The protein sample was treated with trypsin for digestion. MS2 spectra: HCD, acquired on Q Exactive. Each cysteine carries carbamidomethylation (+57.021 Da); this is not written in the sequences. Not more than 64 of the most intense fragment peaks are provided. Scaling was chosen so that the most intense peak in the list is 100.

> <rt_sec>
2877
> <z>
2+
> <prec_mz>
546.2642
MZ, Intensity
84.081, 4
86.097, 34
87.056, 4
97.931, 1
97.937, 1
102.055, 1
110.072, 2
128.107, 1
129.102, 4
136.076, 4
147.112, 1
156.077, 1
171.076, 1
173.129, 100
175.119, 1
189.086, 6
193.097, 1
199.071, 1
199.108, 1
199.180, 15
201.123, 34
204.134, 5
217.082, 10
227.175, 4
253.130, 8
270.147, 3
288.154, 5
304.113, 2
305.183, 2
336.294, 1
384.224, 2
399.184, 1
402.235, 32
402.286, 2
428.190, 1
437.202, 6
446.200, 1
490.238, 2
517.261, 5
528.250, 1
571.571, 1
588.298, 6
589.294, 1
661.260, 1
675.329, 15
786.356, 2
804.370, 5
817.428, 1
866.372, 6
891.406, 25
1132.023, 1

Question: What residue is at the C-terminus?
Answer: Lysine [K].

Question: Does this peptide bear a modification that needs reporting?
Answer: No, none to report.

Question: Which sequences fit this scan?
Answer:
1. SLSESADPTGK - confident, 99%

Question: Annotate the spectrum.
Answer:
84.08  imm K-17
86.10  imm L/I
102.06  imm E
129.10  y(1)-18
147.11  y(1)
173.13  a(2)
189.09  SE-28 internal
199.07  SE-18 internal
199.11  PT internal
201.12  b(2)
204.13  y(2)
217.08  SE internal
270.15  b(3)-18
288.15  b(3)
304.11  SES internal
305.18  y(3)
384.22  y(4)-18
399.18  b(4)-18
402.24  y(4)
437.20  y(9)-18(2+)
517.26  y(5)
588.30  y(6)
675.33  y(7)
786.36  y(8)-18
804.37  y(8)
891.41  y(9)